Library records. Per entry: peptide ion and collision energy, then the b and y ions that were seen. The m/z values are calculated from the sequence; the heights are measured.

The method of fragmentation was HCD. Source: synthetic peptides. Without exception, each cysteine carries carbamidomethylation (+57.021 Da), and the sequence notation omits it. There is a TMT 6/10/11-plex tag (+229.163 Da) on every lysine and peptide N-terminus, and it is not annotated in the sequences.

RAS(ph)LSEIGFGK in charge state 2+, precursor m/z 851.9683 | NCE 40
376.2757   970 "y1" / 386.2713   1000 "b1" / 433.2972   790 "y2" / 457.3084   190 "b2" / 580.3656   230 "y3" / 637.3871   830 "y4" / 659.3363   100 "y10 2+" / 750.4711   390 "y5" / 879.5137   120 "y6" / 966.5458   140 "y7"

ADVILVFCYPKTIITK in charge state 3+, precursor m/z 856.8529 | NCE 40
301.2073   210 "b1" / 376.2757   390 "y1" / 416.2343   1000 "b2" / 477.3234   290 "y2" / 515.3027   680 "b3" / 581.4022   20 "y6 2+" / 590.4075   260 "y3" / 628.3867   840 "b4" / 629.9286   390 "y7 2+" / 703.4915   140 "y4" /
711.4603   100 "y8 2+" / 741.4708   900 "b5" / 791.4756   60 "y9 2+" / 804.5392   190 "y5" / 840.5392   530 "b6" / 865.0098   90 "y10 2+" / 883.0098   60 "b11 2+" / 914.5440   70 "y11 2+" / 933.5336   70 "b12 2+" / 971.0860   40 "y12 2+" /
987.6076   170 "b7" / 990.0756   30 "b13 2+" / 1027.6281   40 "y13 2+" / 1046.6177   40 "b14 2+" / 1077.1622   30 "y14 2+" / 1147.6383   100 "b8" / 1161.7971   40 "y6" / 1258.8499   260 "y7" / 1310.7017   40 "b9" / 1421.9132   40 "y8" /
1581.9438   40 "y9" / 1729.0123   40 "y10"

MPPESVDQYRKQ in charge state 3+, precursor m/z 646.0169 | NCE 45
147.0764   120 "y1" / 330.7213   30 "y3 2+" / 361.2107   1000 "b1" / 412.2530   80 "y4 2+" / 458.2635   110 "b2" / 476.2823   380 "y5 2+" / 504.3343   270 "y2" / 533.7958   20 "y6 2+" / 583.3300   20 "y7 2+" / 626.8460   120 "y8 2+" /
684.3588   160 "b4" / 691.3673   40 "y9 2+" / 716.8583   10 "b10 2+" / 739.8937   180 "y10 2+" / 771.3909   110 "b5" / 788.4200   120 "y11 2+" / 823.4988   40 "y4" / 951.5573   110 "y5" / 985.4862   40 "b7" / 1066.5842   40 "y6" /
1165.6527   20 "y7" / 1252.6847   40 "y8" / 1276.6082   20 "b9" / 1381.7273   30 "y9" / 1478.7800   70 "y10" / 1575.8329   10 "y11"